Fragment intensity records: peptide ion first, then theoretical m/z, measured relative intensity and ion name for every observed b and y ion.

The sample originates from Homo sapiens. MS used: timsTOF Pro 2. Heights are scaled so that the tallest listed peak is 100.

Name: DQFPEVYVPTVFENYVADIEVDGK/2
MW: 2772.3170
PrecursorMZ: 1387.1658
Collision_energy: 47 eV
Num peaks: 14
391.161 58 b(3)
418.230 53 y(4)
547.272 33 y(5)
617.257 33 b(5)
716.325 100 b(6)
775.383 30 y(7)
846.420 48 y(8)
879.388 40 b(7)
945.489 7 y(9)
978.457 40 b(8)
1108.552 46 y(10)
1275.626 62 b(11)
1351.638 31 y(12)
1498.706 32 y(13)

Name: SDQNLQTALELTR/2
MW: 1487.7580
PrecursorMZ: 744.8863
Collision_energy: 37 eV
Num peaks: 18
203.066 29 b(2)
276.167 35 y(2)
331.125 46 b(3)
389.251 31 y(3)
445.168 68 b(4)
518.293 71 y(4)
558.252 10 b(5)
631.377 41 y(5)
686.310 50 b(6)
702.414 40 y(6)
787.358 21 b(7)
803.462 100 y(7)
858.395 5 b(8)
931.521 36 y(8)
971.479 28 b(9)
1044.605 57 y(9)
1100.522 22 b(10)
1158.648 25 y(10)

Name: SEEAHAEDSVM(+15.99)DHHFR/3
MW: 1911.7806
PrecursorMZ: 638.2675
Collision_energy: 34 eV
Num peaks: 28
217.082 83 b(2)
298.656 68 y(4)^2+
322.187 75 y(2)
346.124 37 b(3)
429.687 55 y(6)^2+
459.246 78 y(3)
478.683 63 b(9)^2+
522.738 56 y(8)^2+
554.221 77 b(5)
580.251 55 y(9)^2+
596.305 34 y(4)
625.258 28 b(6)
644.772 100 y(10)^2+
680.291 39 y(11)^2+
711.332 66 y(5)
748.820 29 y(12)^2+
754.300 9 b(7)
784.339 69 y(13)^2+
796.308 100 b(14)^2+
848.860 50 y(14)^2+
858.368 20 y(6)
869.327 97 b(8)
956.359 34 b(9)
957.436 40 y(7)
1044.468 42 y(8)
1055.428 57 b(10)
1288.537 61 y(10)
1359.575 43 y(11)

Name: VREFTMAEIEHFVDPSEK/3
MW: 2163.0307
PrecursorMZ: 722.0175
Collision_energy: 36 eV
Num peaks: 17
460.240 48 y(4)
479.735 100 y(8)^2+
482.731 35 b(8)^2+
575.267 67 y(5)
672.324 64 b(11)^2+
674.336 31 y(6)
745.858 52 b(12)^2+
795.393 49 b(13)^2+
821.404 46 y(7)
835.413 32 b(7)
852.906 45 b(14)^2+
958.463 38 y(8)
964.456 48 b(8)
1077.540 49 b(9)
1206.582 15 b(10)
1329.632 15 y(11)
1343.641 27 b(11)

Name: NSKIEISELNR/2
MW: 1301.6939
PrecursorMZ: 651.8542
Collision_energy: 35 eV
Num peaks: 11
202.082 87 b(2)
330.177 26 b(3)
402.246 64 y(3)
443.261 69 b(4)
572.304 75 b(5)
618.321 38 y(5)
685.388 48 b(6)
731.405 23 y(6)
860.447 100 y(7)
973.531 45 y(8)
1101.626 79 y(9)

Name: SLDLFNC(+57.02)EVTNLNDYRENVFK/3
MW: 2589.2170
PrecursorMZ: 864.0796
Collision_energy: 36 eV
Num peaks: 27
201.123 23 b(2)
294.181 23 y(2)
316.150 100 b(3)
429.234 26 b(4)
478.253 27 y(7)^2+
576.303 16 b(5)
592.788 13 y(9)^2+
649.330 18 y(10)^2+
690.346 16 b(6)
706.352 14 y(11)^2+
756.876 16 y(12)^2+
792.436 11 y(6)
806.410 42 y(13)^2+
850.376 18 b(7)
870.931 40 y(14)^2+
950.947 24 y(15)^2+
955.500 3 y(7)
979.419 8 b(8)
1007.968 49 y(16)^2+
1078.487 3 b(9)
1081.502 33 y(17)^2+
1099.495 21 b(18)^2+
1138.044 32 y(18)^2+
1179.535 13 b(10)
1195.558 18 y(19)^2+
1406.662 10 b(12)
1512.744 3 y(12)

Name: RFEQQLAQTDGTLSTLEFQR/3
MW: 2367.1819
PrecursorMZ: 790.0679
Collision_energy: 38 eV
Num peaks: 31
304.177 37 b(2)
345.172 70 b(5)^2+
401.714 11 b(6)^2+
433.219 17 b(3)
437.233 34 b(7)^2+
450.246 14 y(3)
497.272 23 y(8)^2+
551.786 48 b(9)^2+
561.278 35 b(4)
579.289 42 y(4)
637.810 36 b(11)^2+
688.334 44 b(12)^2+
689.337 43 b(5)
692.373 23 y(5)
744.876 19 b(13)^2+
788.392 27 b(14)^2+
793.420 40 y(6)
802.421 59 b(6)
873.458 100 b(7)
880.452 31 y(7)
993.536 44 y(8)
1001.516 28 b(8)
1094.584 20 y(9)
1102.564 37 b(9)
1106.548 21 y(19)^2+
1151.605 31 y(10)
1217.591 20 b(10)
1266.632 32 y(11)
1274.612 5 b(11)
1367.680 4 y(12)
1375.660 17 b(12)

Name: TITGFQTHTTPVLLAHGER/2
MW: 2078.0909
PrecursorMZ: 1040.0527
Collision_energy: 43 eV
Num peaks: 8
361.183 71 y(3)
569.279 100 y(5)
682.363 66 y(6)
795.447 26 y(7)
991.568 54 y(9)
1092.616 30 y(10)
1193.664 24 y(11)
1330.723 72 y(12)

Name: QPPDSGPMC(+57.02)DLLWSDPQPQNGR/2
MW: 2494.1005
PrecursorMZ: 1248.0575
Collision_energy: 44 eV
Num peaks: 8
474.242 58 y(4)
571.295 39 y(5)
796.406 100 y(7)
810.345 97 b(8)
911.433 65 y(8)
998.465 68 y(9)
1184.544 41 y(10)
1297.628 92 y(11)

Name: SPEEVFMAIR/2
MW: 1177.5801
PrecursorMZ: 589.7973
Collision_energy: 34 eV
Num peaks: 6
490.281 100 y(4)
637.349 36 y(5)
736.417 39 y(6)
865.460 43 y(7)
891.392 40 b(8)
994.503 82 y(8)

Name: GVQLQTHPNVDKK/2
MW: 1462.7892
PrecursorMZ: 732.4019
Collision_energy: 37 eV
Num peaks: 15
275.208 34 y(2)
285.156 53 b(3)
390.235 100 y(3)
398.240 53 b(4)
489.303 33 y(4)
603.346 6 y(5)
627.346 32 b(6)
700.399 30 y(6)
764.405 14 b(7)
837.458 40 y(7)
938.505 41 y(8)
975.501 56 b(9)
1066.564 38 y(9)
1074.569 41 b(10)
1179.648 51 y(10)

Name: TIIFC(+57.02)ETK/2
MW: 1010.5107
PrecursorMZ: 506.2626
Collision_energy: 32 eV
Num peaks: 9
215.139 30 b(2)
248.160 12 y(2)
328.223 12 b(3)
377.203 40 y(3)
537.234 45 y(4)
635.322 13 b(5)
684.302 100 y(5)
797.386 41 y(6)
910.470 25 y(7)

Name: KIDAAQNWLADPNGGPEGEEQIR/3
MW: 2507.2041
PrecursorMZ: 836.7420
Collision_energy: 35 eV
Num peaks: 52
242.186 23 b(2)
288.203 16 y(2)
357.213 13 b(3)
416.262 15 y(3)
428.250 13 b(4)
464.238 23 b(8)^2+
479.235 21 y(8)^2+
499.287 11 b(5)
507.746 24 y(9)^2+
520.780 39 b(9)^2+
536.257 36 y(10)^2+
545.304 17 y(4)
556.298 25 b(10)^2+
593.278 23 y(11)^2+
613.812 19 b(11)^2+
627.346 16 b(6)
641.805 100 y(12)^2+
662.338 24 b(12)^2+
674.347 20 y(5)
699.318 39 y(13)^2+
719.360 17 b(13)^2+
731.368 42 y(6)
734.837 21 y(14)^2+
741.389 32 b(7)
747.870 26 b(14)^2+
776.381 13 b(15)^2+
791.379 14 y(15)^2+
860.411 13 y(7)
884.418 16 y(16)^2+
889.429 22 b(17)^2+
927.468 33 b(8)
941.440 16 y(17)^2+
957.464 83 y(8)
982.461 11 b(19)^2+
1005.469 19 y(18)^2+
1014.485 20 y(9)
1040.552 28 b(9)
1040.988 6 y(19)^2+
1071.506 41 y(10)
1076.506 27 y(20)^2+
1111.589 22 b(10)
1167.553 12 b(22)^2+
1185.549 12 y(11)
1226.616 25 b(11)
1282.602 11 y(12)
1323.669 6 b(12)
1397.629 12 y(13)
1437.712 14 b(13)
1468.666 20 y(14)
1494.734 10 b(14)
1551.755 5 b(15)
1581.750 10 y(15)